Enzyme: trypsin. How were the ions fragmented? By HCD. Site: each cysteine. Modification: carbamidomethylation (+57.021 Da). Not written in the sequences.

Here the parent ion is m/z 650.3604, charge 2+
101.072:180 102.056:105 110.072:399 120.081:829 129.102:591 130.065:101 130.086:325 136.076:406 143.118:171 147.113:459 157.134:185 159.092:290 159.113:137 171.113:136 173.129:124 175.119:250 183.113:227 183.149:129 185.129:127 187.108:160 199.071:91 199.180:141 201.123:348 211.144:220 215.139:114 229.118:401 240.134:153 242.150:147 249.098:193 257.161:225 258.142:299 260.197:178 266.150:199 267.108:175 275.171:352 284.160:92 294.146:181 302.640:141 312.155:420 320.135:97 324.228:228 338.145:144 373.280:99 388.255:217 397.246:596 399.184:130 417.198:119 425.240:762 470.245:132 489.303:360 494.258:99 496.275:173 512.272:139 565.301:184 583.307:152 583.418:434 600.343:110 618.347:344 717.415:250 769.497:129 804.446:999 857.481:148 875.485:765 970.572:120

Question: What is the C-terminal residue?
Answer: K, that is, lysine.

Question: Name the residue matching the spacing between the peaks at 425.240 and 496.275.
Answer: Between the peaks lies a gap of 71.035, matching alanine (A), for which the residue mass is 71.037.

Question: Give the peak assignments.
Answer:
147.113 y1 +K
275.171 y2 +Q
388.255 y3 +L
489.303 y4 +T
618.347 y5 +E
717.415 y6 +V
804.446 y7 +S
875.485 y8 +A
199.071 b2 +(pyro)-QS
312.155 b3 +L
425.240 b4 +L
496.275 b5 +A
583.307 b6 +S
129.102 y1-H2O
130.086 y1-NH3
257.161 y2-H2O
258.142 y2-NH3
857.481 y8-H2O
294.146 b3-H2O
565.301 b6-H2O
284.160 a3
397.246 a4
157.134 int LA-CO
159.113 int SV-CO
173.129 int SL-CO
183.113 int SL-H2O
185.129 int LA
187.108 int SV
201.123 int SL
215.139 int TL
229.118 int VE
242.150 int LQ
417.198 int SVET
101.072 immonium Q
102.056 immonium E

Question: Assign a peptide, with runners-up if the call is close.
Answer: (pyro)-QSLLASVETLQK
Chance of being right: 0.99